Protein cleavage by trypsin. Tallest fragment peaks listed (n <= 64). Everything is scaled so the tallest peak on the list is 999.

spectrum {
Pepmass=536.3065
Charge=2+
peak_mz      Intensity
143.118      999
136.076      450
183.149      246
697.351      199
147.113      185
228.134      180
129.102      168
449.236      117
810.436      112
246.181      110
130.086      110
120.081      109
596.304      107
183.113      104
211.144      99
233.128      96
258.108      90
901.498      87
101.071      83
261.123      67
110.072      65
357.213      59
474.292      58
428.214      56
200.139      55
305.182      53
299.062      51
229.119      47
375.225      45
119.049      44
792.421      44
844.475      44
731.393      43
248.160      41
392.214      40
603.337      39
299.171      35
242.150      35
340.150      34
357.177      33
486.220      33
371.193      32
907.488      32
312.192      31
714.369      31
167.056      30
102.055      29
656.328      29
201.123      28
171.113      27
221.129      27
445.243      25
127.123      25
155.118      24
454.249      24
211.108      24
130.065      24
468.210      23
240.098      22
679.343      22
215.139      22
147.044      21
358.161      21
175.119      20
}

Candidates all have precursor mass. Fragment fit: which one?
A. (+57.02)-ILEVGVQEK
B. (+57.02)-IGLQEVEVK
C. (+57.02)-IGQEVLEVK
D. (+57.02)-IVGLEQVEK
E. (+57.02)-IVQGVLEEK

Option B, (+57.02)-IGLQEVEVK. Matched b and y ions by option: 3 for A, 10 for B, 7 for C, 4 for D and 3 for E.

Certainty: 0.85
What each peak is:
ion	m/z
y1	147.113
y2	246.181
y3	375.225
y4	474.292
y5	603.337
y6	731.393
y7	844.475
y8	901.498
b1	171.113
b2	228.134
y1-H2O	129.102
y1-NH3	130.086
y3-H2O	357.213
y6-NH3	714.369
b8-H2O	907.488
a1	143.118
a2	200.139
GLQ internal	299.171
EVE-H2O internal	340.150
QEV internal	357.177
EVE internal	358.161
LQE internal	371.193
GLQE internal	428.214
QEVE internal	486.220
Q immonium	101.071
E immonium	102.055